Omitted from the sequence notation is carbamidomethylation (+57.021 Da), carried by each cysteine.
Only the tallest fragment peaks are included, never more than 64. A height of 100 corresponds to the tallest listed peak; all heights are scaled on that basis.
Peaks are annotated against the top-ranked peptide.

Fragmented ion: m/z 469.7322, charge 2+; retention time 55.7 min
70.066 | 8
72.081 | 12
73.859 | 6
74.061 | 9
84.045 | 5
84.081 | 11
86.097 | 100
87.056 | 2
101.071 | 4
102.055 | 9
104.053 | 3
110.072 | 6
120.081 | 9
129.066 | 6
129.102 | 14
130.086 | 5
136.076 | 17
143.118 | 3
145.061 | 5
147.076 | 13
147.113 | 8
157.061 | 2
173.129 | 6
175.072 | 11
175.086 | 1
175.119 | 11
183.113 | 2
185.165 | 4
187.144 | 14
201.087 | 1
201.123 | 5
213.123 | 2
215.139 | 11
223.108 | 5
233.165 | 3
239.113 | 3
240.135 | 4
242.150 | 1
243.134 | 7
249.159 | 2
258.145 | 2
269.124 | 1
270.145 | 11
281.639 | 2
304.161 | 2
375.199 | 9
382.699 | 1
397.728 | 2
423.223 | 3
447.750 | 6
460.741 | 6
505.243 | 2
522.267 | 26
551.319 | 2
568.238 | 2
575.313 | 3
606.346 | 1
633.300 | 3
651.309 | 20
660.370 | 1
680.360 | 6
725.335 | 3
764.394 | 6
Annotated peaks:
- y1+, 175.119
- y2+, 304.161
- y3+, 375.199
- y4+, 522.267
- y5+, 651.309
- y6+, 764.394
- y6++, 382.699
- b2+, 175.072
- y4-NH3+, 505.243
- y5-H2O+, 633.300
- b2-H2O+, 157.061
- b3-H2O+, 270.145
- a2+, 147.076
- int SL-CO, 173.129
- int SL-H2O, 183.113
- int AE, 201.087
- int SL, 201.123
- int LE-CO, 215.139
- int LE, 243.134
- immonium E-H2O, 84.045
- immonium L/I, 86.097
- immonium E, 102.055
- immonium F, 120.081
Suggested sequence: SSLEFAER [0.99]
PTMs: none
Formula: C40H63N11O15
Theoretical neutral mass: 937.4505 Da
Mass error: -0.7 ppm
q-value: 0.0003
Neutral mass: 937.450 Da

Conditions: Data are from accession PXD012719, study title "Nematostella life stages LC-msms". The specimen is from Nematostella vectensis. Digested with trypsin. Fragmentation by HCD; spectra measured on Q Exactive.